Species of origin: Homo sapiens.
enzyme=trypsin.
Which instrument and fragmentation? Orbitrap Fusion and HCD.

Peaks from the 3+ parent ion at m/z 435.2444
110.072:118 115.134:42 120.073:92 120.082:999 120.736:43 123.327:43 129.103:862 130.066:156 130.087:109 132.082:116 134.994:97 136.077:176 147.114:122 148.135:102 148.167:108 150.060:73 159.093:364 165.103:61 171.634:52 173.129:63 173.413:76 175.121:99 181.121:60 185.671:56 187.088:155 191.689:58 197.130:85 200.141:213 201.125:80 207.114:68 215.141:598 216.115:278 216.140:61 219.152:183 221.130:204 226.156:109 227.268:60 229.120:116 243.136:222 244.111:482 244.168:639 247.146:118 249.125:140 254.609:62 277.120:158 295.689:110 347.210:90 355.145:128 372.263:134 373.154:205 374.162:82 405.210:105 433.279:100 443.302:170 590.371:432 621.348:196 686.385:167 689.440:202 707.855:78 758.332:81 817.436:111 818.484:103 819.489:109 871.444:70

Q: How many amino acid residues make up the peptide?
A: The peptide is 11 residues long.

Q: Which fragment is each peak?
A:
147.114 y1
244.168 y2
372.263 y3
443.302 y4
590.371 y5
295.689 y5++
689.440 y6
818.484 y7
243.136 b2
129.103 y1-H2O
130.087 y1-NH3
226.156 y2-H2O
215.141 a2
347.210 internal FAK
355.145 internal EGW-H2O
373.154 internal EGW
120.082 immonium F
159.093 immonium W
819.489 y7 M+1

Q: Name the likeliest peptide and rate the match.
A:
1. LEGWEVFAKPK (high)